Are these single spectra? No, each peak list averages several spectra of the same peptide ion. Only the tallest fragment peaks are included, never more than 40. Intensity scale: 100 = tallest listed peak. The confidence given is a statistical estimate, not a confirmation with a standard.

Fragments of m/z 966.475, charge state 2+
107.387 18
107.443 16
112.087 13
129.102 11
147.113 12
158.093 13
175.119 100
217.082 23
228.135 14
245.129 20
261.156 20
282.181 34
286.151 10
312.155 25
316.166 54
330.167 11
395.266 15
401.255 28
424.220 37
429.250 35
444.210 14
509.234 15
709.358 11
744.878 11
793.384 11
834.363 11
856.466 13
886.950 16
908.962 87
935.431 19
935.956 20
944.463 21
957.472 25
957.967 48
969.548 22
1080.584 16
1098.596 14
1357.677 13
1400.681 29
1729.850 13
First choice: DTINAPAEELGPSQLAQR and a sodium ion in place of a proton (+21.982 Da), position not fixed by the fragments - firm
Species: Escherichia coli
Fragment ions:
- 112.087: Imm-R-NH3
- 158.093: y1-NH3
- 175.119: y1
- 217.082: b2
- 228.135: IN internal
- 286.151: y2-NH3
- 312.155: b3-H2O
- 330.167: b3
- 444.210: b4
- 709.358: y13++
- 744.878: y14++
- 793.384: y15-NH3++
- 834.363: b8
- 856.466: y8
- 908.962: y17++
- 957.472: parent-H2O++
- 957.967: parent-NH3++
- 969.548: y9
- 1080.584: y10-H2O
- 1098.596: y10
- 1400.681: y13-NH3

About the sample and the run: Species of origin: Escherichia coli. Fragmented using HCD.